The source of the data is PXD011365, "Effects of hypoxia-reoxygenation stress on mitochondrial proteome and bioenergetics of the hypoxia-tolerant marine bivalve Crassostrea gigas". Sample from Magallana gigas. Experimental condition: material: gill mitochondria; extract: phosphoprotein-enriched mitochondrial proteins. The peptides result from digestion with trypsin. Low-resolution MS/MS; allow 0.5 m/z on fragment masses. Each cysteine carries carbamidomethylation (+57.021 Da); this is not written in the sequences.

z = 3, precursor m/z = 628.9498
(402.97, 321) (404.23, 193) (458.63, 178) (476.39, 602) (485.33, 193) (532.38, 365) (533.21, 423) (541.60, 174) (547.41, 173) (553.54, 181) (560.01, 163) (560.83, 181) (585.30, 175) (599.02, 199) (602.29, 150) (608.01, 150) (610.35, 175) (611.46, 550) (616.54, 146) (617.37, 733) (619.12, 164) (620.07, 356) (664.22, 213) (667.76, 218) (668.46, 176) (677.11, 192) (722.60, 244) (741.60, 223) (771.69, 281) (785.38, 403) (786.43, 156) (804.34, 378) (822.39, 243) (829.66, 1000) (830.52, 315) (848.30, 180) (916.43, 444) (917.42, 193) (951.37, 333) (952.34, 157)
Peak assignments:
404.23 → y3
458.63 → b7(2+)
485.33 → y8(2+)
532.38 → b8(2+)
533.21 → y4
560.83 → b9(2+)
602.29 → b10-18(2+)
611.46 → b10(2+)
664.22 → y5
667.76 → b11-18(2+)
677.11 → b11(2+)
722.60 → y12(2+)
741.60 → b12(2+)
785.38 → b6
786.43 → b6 M+1
822.39 → y7
916.43 → b7
917.42 → b7 M+1
Peptide call: VRWDDIMFGTMENDR, 99%
Error: -1.0 ppm; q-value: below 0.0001; Residues the ladder does not order: V1-W3, D4-I6, N13-R15